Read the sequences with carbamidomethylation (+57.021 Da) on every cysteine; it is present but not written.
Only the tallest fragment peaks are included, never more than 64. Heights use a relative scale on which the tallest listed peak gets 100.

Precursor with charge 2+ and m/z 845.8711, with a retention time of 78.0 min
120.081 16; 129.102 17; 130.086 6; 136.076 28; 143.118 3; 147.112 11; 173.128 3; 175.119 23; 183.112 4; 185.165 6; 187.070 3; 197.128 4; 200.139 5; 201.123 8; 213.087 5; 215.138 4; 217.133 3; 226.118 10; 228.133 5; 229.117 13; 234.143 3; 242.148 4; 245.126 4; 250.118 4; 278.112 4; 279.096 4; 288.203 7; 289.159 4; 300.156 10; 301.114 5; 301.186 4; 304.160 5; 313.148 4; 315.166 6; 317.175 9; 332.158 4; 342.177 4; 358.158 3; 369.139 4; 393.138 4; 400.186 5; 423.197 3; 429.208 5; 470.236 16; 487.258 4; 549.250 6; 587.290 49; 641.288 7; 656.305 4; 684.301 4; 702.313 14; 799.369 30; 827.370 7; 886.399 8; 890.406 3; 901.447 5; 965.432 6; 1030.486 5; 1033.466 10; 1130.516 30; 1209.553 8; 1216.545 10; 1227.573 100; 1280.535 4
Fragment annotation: 120.081 -> F immonium, 136.076 -> Y immonium, 175.119 -> y1, 187.070 -> internal DA, 213.087 -> internal PN[Deamidated], 217.133 -> internal PF-CO, 245.126 -> internal PF, 250.118 -> a3, 278.112 -> b3, 279.096 -> internal YD, 289.159 -> y2, 332.158 -> internal PFS, 342.177 -> internal PPF, 393.138 -> b4, 400.186 -> y8(2+), 429.208 -> internal PPFS, 587.290 -> y6, 641.288 -> y13-NH3(2+), 684.301 -> y7-H2O, 702.313 -> y7, 799.369 -> y8, 886.399 -> y9, 1033.466 -> y10, 1130.516 -> y11, 1209.553 -> y12-H2O, 1227.573 -> y12
Ranking:
1. GGYDAPPFSPN[Deamidated]GSGPNR: 0.98
Modified residues: deamidation on N11; Chemical formula: C73H103N21O26; Monoisotopic mass: 1689.7383 Da; Error: -6.3 ppm; Bond coverage: 11 of 16; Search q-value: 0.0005; Measured neutral mass: 1689.728 Da

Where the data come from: Material from Schistosoma mansoni was analysed. The sample was digested using trypsin.